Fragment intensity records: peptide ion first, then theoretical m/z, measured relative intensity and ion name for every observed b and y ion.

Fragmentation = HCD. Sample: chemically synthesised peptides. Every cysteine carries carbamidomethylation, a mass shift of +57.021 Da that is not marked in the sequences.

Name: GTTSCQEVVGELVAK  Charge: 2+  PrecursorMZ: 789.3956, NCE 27
616.366/100.0 y6
715.435/90.0 y7
943.546/79.0 y9
1071.604/76.0 y10
814.503/69.0 y8
218.150/55.0 y2
1231.635/55.0 y11
1318.667/46.0 y12
317.218/29.0 y3
430.302/27.0 y4
710.361/21.0 y13++
147.113/20.0 y1
962.425/17.0 b9
863.356/15.0 b8
659.837/12.0 y12++
159.076/9.0 b2
764.288/8.0 b7
1148.489/8.0 b11
1419.715/8.0 y13
1261.573/7.0 b12
559.345/6.0 y5

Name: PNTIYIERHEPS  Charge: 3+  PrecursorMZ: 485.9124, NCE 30
203.103/100.0 y2
679.839/28.0 y11++
627.317/26.0 b10++
212.103/21.0 b2
1030.495/20.0 y8
106.050/17.0 y1
515.751/17.0 y8++
622.817/17.0 y10++
313.151/14.0 b3
754.348/12.0 y6
572.293/11.0 y9++
867.432/10.0 y7
562.796/8.0 b9++
625.305/7.0 y5
426.235/5.0 b4
589.298/5.0 b5
1143.579/4.0 y9
494.267/3.0 b8++
987.526/3.0 b8
434.220/2.0 y7++

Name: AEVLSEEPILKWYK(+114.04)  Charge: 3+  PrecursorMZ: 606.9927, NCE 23
201.087/100.0 b2
760.411/91.0 y11++
703.869/89.0 y10++
809.946/76.0 y12++
300.155/64.0 b3
531.311/34.0 y7++
1061.614/30.0 y7
261.156/26.0 y1
413.239/16.0 b4
738.393/13.0 y4
660.353/12.0 y9++
851.477/12.0 y5
424.219/10.0 y2
610.298/10.0 y3
595.832/8.0 y8++
758.357/6.0 b7
500.271/4.0 b5
874.467/3.0 y13++
964.561/3.0 y6
1190.657/3.0 y8
968.494/2.0 b9
426.242/1.0 y5++
629.314/1.0 b6
855.409/1.0 b8
1406.731/1.0 y10

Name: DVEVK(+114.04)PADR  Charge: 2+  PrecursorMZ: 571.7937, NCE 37
458.236/100.0 y4
215.103/34.0 b2
700.374/29.0 y5
344.145/24.0 b3
175.119/23.0 y1
928.485/21.0 y7
799.442/19.0 y6
350.690/8.0 y5++
427.224/5.0 b7++
400.225/4.0 y6++
290.146/3.0 y2
361.183/3.0 y3
443.214/2.0 b4

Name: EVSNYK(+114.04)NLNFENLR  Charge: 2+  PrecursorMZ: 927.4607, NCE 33
1019.527/100.0 y8
792.400/42.0 y6
1261.665/41.0 y9
905.484/34.0 y7
678.357/21.0 y5
402.246/19.0 y3
531.289/18.0 y4
175.119/17.0 y1
1424.728/15.0 y10
229.118/9.0 b2
1625.803/8.0 y12
593.257/6.0 b5
288.203/5.0 y2
631.336/5.0 y9++